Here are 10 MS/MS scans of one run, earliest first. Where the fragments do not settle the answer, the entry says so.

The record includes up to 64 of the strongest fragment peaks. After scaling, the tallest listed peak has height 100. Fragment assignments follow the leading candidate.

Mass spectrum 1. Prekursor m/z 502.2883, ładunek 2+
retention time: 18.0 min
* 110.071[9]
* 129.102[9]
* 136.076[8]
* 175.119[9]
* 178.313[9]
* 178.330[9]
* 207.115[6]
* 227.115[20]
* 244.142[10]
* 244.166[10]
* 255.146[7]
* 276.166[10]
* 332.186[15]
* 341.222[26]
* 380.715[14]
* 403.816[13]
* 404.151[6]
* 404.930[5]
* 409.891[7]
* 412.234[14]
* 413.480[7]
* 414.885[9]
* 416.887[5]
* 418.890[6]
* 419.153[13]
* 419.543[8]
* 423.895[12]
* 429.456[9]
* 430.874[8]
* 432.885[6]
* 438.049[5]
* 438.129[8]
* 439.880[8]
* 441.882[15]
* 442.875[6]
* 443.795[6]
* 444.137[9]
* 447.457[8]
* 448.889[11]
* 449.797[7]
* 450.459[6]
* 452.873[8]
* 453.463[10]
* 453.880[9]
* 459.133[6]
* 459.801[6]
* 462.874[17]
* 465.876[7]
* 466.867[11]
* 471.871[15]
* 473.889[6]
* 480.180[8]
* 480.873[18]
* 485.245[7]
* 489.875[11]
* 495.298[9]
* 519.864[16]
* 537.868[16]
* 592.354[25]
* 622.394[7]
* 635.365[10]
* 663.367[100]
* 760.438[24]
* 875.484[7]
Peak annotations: 244.166: y2 +PK; 341.222: y3 +P; 495.298: y5 +PG; 592.354: y6 +P; 760.438: y8 +PA; 244.142: b2 +SR; 412.234: b4 +PA; 255.146: b5^2 +P; 663.367: b7 +PG; 332.186: b7^2; 380.715: b8^2 +P; 129.102: y1-18; 227.115: b2-17; 635.365: a7
Plausible peptides:
#1 SRPAPPGPPK (confidence 40%)

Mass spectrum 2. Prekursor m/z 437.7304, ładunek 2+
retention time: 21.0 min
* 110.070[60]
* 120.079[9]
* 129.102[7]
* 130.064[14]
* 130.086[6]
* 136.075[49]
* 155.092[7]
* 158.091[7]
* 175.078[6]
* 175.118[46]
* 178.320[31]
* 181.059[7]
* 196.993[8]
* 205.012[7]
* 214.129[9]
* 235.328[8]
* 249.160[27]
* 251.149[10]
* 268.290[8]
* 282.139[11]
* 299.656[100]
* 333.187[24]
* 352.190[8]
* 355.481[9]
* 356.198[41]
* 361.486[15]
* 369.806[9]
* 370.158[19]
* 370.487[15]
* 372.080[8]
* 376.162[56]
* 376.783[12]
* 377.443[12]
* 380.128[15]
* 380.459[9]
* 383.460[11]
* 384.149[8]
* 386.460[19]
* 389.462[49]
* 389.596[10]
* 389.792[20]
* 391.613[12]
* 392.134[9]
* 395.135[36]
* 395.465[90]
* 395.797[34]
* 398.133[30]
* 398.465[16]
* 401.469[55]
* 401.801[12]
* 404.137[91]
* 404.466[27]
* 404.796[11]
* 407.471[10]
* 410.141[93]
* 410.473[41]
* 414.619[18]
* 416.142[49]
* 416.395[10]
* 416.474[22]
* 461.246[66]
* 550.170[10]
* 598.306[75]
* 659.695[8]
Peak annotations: -
Plausible peptides: unassigned

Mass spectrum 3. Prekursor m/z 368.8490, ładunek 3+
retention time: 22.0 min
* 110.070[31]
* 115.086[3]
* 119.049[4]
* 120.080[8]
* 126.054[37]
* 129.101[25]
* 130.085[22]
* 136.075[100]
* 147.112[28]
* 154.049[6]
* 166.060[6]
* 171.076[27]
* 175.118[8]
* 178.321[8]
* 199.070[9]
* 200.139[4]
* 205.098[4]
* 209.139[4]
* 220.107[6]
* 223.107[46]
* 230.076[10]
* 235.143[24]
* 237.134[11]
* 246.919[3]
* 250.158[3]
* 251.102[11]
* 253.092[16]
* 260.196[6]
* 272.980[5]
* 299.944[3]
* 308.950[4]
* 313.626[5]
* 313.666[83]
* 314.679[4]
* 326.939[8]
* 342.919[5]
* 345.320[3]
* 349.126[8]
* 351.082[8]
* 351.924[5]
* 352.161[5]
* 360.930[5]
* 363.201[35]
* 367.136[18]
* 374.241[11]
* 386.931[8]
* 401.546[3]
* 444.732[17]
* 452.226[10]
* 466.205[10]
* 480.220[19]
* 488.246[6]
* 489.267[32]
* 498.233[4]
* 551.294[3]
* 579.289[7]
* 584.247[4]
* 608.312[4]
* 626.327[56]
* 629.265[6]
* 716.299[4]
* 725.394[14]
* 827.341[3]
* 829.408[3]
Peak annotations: 147.112: y1 +K; 260.196: y2 +I; 374.241: y3 +N; 489.267: y4 +D; 626.327: y5 +H; 313.666: y5^2; 725.394: y6 +V; 363.201: y6^2; 444.732: y7^2 +Y; 488.246: y8^2 +S; 129.101: y1-18; 130.085: y1-17; 608.312: y5-18; 199.070: b2-18; 827.341: b7-18; 209.139: internal VH-28; 223.107: internal SY-28; 230.076: internal DN; 237.134: internal VH; 251.102: internal SY; 253.092: internal HD; 352.161: internal VHD; 367.136: internal HDN; 466.205: internal VHDN; 480.220: internal HDNI; 110.070: Imm-H; 136.075: Imm-Y
Plausible peptides:
#1 ESYVHDNIK (confidence 99%)

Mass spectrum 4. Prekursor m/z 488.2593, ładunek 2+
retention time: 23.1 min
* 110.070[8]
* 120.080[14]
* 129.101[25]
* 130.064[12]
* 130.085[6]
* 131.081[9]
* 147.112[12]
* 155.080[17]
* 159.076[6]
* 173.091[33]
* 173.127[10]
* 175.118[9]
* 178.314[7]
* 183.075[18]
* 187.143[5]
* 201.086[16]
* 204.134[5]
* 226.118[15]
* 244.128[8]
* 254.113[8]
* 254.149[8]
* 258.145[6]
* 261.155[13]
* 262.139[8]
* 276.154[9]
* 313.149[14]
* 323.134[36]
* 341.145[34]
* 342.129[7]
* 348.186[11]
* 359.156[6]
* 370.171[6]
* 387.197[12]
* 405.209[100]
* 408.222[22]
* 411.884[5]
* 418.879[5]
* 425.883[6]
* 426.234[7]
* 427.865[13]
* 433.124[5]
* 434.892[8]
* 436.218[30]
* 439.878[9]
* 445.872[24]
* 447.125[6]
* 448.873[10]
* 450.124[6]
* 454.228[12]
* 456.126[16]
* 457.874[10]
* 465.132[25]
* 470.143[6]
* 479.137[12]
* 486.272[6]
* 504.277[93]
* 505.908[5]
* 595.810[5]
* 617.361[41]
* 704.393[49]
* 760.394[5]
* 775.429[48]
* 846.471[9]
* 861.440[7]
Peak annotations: 147.112: y1 +K; 261.155: y2 +N; 348.186: y3 +S; 405.209: y4 +G; 504.277: y5 +V; 617.361: y6 +L; 704.393: y7 +S; 775.429: y8 +A; 846.471: y9 +A; 201.086: b2 +EA; 359.156: b4 +AS; 129.101: y1-18; 130.085: y1-17; 387.197: y4-18; 183.075: b2-18; 254.113: b3-18; 341.145: b4-18; 454.228: b5-18; 173.091: a2; 244.128: a3; 131.081: internal AS-28; 159.076: internal AS
Plausible peptides:
#1 EAASLVGSNK (confidence 99%)

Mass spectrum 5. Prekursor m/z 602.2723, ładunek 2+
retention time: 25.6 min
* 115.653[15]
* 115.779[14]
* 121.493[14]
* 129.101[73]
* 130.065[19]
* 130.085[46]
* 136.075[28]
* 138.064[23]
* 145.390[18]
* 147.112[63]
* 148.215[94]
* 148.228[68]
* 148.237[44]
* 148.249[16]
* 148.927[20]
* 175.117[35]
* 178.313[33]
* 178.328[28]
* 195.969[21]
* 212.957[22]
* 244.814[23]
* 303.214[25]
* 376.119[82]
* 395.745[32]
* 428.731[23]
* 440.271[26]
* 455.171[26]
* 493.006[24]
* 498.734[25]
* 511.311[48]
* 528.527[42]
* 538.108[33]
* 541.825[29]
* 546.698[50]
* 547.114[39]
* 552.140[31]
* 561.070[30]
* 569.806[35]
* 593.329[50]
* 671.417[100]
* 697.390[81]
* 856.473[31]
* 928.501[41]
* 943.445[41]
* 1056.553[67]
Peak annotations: 147.112: y1 +K; 303.214: y2 +R; 440.271: y3 +H; 511.311: y4 +A; 697.390: y5 +W; 943.445: y7 +DM; 376.119: b3 +MED; 129.101: y1-18; 130.085: y1-17
Plausible peptides:
#1 MEDMWAHRK (confidence 98%)

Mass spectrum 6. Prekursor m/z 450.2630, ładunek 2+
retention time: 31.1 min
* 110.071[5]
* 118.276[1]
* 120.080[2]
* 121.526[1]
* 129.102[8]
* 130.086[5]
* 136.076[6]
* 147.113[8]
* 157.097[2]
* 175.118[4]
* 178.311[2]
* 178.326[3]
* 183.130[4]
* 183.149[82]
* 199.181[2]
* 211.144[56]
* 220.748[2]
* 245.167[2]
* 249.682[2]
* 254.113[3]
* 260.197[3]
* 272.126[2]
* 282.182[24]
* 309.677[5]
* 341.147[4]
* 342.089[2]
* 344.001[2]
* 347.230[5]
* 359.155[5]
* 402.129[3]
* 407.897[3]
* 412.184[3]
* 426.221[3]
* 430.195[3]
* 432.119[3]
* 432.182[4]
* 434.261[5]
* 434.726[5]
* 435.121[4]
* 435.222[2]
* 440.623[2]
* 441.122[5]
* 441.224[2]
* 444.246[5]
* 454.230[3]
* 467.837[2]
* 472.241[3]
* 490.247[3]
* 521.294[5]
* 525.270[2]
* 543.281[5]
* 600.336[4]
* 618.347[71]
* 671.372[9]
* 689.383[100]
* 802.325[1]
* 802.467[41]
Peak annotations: -
Plausible peptides: none found

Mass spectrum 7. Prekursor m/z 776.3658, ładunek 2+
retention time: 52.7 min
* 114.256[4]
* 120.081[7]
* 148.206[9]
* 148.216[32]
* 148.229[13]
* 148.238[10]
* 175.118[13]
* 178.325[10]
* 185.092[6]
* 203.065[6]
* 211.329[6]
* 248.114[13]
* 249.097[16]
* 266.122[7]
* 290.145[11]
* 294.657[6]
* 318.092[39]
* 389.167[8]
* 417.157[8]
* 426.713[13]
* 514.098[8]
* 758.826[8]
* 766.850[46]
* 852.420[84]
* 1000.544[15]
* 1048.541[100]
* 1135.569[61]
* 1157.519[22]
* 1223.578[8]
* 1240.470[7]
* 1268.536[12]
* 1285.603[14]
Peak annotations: 175.118: y1 +R; 852.420: y8; 426.713: y8^2; 1048.541: y10 +PV; 1135.569: y11 +S; 203.065: b2 +SD; 318.092: b3 +D; 417.157: b4 +V; 389.167: a4; 185.092: internal SP; 120.081: Imm-F
Plausible peptides:
#1 SDDVSPVPSAFTSSR (confidence 90%)

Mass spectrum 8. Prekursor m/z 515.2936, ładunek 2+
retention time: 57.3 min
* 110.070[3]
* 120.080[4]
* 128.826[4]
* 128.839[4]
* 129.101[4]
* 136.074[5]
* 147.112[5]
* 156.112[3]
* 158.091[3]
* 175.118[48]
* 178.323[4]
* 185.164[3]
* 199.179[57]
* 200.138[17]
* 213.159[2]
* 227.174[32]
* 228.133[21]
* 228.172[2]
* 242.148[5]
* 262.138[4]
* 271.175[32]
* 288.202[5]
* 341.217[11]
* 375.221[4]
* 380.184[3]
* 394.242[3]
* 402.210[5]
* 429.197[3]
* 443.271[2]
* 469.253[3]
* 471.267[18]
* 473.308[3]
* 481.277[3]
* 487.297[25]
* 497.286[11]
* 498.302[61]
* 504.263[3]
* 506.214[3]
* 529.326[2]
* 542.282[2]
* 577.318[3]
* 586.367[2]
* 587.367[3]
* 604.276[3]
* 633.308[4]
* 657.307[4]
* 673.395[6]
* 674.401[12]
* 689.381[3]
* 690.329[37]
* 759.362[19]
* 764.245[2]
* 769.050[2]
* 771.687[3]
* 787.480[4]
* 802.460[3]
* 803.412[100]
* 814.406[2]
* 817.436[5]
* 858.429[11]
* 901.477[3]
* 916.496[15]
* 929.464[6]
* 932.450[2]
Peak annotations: 147.112: y1 +K; 262.138: y2 +D; 375.221: y3 +L; 504.263: y4 +E; 633.308: y5 +E; 690.329: y6 +G; 803.412: y7 +L; 402.210: y7^2; 916.496: y8 +L; 227.174: b2 +LL; 129.101: y1-18; 199.179: a2; 429.197: internal LGEE
Plausible peptides:
#1 LLLGEELDK (confidence 99%)

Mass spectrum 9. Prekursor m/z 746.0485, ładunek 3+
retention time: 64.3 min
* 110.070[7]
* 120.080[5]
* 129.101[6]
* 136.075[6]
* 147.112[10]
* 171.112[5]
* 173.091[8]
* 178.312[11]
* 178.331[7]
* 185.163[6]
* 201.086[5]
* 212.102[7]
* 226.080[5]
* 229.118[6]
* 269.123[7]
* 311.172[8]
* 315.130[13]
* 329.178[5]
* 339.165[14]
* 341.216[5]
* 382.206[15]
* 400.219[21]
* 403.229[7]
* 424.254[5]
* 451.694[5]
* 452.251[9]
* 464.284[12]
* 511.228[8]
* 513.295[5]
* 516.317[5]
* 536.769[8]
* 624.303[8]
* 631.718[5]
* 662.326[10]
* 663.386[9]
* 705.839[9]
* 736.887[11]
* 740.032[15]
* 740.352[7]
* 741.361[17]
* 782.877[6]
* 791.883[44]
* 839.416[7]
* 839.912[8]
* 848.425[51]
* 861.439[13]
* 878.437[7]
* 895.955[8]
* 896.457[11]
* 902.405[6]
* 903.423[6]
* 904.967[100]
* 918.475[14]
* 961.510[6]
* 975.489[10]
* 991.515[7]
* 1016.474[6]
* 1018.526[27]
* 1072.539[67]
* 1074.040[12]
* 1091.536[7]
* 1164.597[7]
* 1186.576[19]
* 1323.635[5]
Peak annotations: -
Plausible peptides: no peptide assigned

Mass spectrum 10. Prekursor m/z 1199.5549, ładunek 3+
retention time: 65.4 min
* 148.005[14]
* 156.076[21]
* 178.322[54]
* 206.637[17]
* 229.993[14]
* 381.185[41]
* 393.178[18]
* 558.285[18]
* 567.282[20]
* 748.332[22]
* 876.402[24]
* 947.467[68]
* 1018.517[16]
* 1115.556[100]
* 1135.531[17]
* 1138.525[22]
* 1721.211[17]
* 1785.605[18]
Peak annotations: 156.076: y1 +H; 381.185: y3 +PQ; 947.467: y10; 1018.517: y11 +A; 1115.556: y12 +P; 558.285: y12^2; 876.402: b8; 1138.525: b10 +YV
Plausible peptides:
#1 QYGAQWAAYVQQQQMMAQQGGQPAPAGAAAQPQH (confidence 60%)

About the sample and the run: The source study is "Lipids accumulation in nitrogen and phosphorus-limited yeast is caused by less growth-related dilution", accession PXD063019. Organisms in this study: Yarrowia lipolytica and Rhodotorula toruloides. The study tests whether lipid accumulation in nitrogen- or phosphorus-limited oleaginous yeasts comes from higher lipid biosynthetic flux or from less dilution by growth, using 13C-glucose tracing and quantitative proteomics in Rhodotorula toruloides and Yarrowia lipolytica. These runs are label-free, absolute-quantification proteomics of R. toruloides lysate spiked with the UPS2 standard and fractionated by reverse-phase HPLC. Protein digestion was performed with trypsin. The fragments were produced by HCD.